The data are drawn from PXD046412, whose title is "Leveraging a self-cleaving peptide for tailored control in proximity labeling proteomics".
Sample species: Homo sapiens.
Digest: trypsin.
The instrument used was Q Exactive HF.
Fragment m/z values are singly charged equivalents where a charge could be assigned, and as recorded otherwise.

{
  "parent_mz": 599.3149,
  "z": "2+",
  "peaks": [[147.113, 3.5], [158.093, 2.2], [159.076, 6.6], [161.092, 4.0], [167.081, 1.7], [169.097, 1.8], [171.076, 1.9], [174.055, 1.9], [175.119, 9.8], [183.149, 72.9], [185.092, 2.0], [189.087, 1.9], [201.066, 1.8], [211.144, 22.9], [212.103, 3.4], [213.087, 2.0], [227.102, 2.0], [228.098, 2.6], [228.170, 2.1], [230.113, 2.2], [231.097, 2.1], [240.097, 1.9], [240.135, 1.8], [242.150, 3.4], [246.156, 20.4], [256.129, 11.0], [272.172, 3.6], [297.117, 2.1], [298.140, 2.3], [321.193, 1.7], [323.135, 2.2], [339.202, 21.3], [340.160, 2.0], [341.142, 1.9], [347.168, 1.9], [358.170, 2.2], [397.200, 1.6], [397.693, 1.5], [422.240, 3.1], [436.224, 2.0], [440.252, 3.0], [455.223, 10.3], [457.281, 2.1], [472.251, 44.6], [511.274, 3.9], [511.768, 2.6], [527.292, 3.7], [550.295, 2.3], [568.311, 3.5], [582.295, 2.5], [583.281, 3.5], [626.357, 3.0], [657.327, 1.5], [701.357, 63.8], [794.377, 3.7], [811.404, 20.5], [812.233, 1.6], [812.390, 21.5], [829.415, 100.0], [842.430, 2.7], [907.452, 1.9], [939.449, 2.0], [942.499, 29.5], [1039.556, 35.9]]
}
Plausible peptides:
1) SAPIQTQPEAR, probability 0.99
Calculated monoisotopic mass: 1196.6149 Da
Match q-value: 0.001
Protein: Protein AHNAK2 (AHNAK2, Q8IVF2)
Position in protein: 5672-5682
Species: Homo sapiens
Measured neutral mass: 1196.615 Da
Order taken from the database: S1-A2, T6-Q7, P8-E9
Interpreted peaks: 158.093 is y1-NH3; 159.076 is b2; 169.097 is int(AP); 175.119 is y1; 183.149 is int(PI-CO); 211.144 is int(PI); 212.103 is int(QT-H2O); 227.102 is int(PE); 230.113 is int(QT); 242.150 is int(IQ); 246.156 is y2; 256.129 is b3; 298.140 is int(PEA); 339.202 is int(PIQ); 358.170 is y3-NH3; 440.252 is int(PIQT); 455.223 is y4-NH3; 472.251 is y4; 511.274 is y9-H2O(2+); 511.768 is y9-NH3(2+); 568.311 is int(PIQTQ); 582.295 is y5-H2O; 583.281 is y5-NH3; 701.357 is y6; 811.404 is y7-H2O; 812.390 is y7-NH3; 829.415 is y7; 942.499 is y8; 1039.556 is y9